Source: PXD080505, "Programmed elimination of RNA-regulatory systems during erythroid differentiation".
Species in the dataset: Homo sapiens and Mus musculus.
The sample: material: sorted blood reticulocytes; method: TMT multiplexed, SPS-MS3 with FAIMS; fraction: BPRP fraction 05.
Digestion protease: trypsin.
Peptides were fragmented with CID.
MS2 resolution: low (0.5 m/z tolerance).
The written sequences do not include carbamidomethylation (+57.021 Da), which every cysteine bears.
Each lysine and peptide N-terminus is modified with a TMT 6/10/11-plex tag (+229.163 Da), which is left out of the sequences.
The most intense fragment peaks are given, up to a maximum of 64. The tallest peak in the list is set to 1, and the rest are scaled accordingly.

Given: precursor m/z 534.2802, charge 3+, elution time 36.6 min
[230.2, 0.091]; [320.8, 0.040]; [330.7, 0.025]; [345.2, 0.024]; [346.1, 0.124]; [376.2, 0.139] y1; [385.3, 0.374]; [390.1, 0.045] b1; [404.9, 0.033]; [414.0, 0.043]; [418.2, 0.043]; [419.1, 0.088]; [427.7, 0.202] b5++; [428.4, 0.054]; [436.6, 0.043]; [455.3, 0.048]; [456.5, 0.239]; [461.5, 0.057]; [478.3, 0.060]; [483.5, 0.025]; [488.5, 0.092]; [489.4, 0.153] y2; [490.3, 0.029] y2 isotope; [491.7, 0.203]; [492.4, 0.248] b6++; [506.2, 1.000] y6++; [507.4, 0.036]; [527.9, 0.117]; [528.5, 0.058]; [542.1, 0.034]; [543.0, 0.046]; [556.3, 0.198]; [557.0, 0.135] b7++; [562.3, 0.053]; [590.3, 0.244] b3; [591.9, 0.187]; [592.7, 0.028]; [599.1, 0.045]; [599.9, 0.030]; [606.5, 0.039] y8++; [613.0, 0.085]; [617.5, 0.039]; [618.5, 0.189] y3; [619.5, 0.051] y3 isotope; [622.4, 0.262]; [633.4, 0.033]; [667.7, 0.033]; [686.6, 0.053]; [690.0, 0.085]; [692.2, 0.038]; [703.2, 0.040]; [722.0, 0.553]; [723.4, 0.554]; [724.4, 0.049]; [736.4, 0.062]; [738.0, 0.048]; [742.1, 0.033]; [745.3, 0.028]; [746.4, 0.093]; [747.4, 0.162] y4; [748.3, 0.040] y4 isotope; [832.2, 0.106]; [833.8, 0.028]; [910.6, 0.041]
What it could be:
1) CAELEEELK plus a sodium ion in place of a proton (+21.982 Da), site not determined	90%
Neutral mass: 1599.819 Da